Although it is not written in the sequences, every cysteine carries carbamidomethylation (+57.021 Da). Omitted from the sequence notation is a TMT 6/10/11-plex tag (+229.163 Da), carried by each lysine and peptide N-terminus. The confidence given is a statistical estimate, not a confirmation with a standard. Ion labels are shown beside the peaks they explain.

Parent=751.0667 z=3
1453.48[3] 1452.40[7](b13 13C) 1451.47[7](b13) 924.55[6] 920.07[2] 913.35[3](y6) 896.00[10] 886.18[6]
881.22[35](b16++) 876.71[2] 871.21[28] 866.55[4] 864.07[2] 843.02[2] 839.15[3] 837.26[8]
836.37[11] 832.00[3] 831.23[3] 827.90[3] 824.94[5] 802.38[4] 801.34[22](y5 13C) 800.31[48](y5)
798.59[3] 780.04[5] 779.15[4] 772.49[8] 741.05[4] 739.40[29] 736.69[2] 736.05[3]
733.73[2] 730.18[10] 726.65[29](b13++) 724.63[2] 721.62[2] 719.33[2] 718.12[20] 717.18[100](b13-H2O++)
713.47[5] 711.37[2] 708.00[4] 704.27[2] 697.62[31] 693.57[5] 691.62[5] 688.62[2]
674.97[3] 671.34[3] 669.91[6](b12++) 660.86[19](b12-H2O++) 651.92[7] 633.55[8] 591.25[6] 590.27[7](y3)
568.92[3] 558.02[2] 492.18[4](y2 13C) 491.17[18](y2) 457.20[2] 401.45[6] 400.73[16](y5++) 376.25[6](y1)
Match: GTPSSGGFDDSTLPLVDK - 90%
Modified residues: only the fixed ones
Chemical formula: C93[13C]8H161N21[15N]2O34
Monoisotopic mass: 2250.1785 Da
Error: -0.1 ppm
Intensity explained: 52%
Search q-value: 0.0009
Taxon: Mus musculus
Measured neutral mass: 2250.178 Da
Order taken from the database: G1-T12, P14-L15

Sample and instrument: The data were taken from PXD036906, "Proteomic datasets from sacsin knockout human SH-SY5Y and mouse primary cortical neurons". Taxonomy: Mus musculus. Protease: trypsin. The peptide ions were fragmented by CID. Fragment masses are of low resolution, good to about 0.5 m/z.